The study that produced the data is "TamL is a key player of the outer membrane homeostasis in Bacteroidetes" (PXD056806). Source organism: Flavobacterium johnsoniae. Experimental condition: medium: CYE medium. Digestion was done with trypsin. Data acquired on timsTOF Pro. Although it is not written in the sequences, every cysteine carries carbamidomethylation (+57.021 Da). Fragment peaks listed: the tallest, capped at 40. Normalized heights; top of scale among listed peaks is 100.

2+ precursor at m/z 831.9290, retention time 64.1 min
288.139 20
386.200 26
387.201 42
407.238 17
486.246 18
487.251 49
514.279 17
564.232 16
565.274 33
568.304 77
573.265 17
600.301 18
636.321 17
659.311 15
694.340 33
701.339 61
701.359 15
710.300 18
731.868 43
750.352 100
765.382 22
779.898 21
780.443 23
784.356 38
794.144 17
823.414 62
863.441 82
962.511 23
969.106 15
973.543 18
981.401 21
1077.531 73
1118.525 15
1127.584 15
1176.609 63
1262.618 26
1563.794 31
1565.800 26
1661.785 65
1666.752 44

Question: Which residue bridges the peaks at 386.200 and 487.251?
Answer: Observed 101.051, residue mass 101.048, matched to threonine (T).

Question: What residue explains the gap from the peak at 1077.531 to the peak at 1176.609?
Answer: Peak-to-peak difference 99.078; matches valine (V), residue mass 99.068.

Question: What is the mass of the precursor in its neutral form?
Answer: (m/z − 1.00728) × 2 = 1661.843 Da.

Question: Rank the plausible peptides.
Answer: TVANTVDVLNADQFR (99%)

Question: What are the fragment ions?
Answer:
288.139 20 none
386.200 26 b4
387.201 42 none
407.238 17 none
486.246 18 none
487.251 49 b5
514.279 17 none
564.232 16 none
565.274 33 y4
568.304 77 b6-H2O
573.265 17 none
600.301 18 none
636.321 17 y5
659.311 15 none
694.340 33 none
701.339 61 b7
701.359 15 none
710.300 18 none
731.868 43 y13^2
750.352 100 y6
765.382 22 none
779.898 21 none
780.443 23 none
784.356 38 none
794.144 17 none
823.414 62 prec-NH3^2
863.441 82 y7
962.511 23 y8
969.106 15 none
973.543 18 none
981.401 21 none
1077.531 73 y9
1118.525 15 none
1127.584 15 none
1176.609 63 y10
1262.618 26 none
1563.794 31 none
1565.800 26 none
1661.785 65 none
1666.752 44 none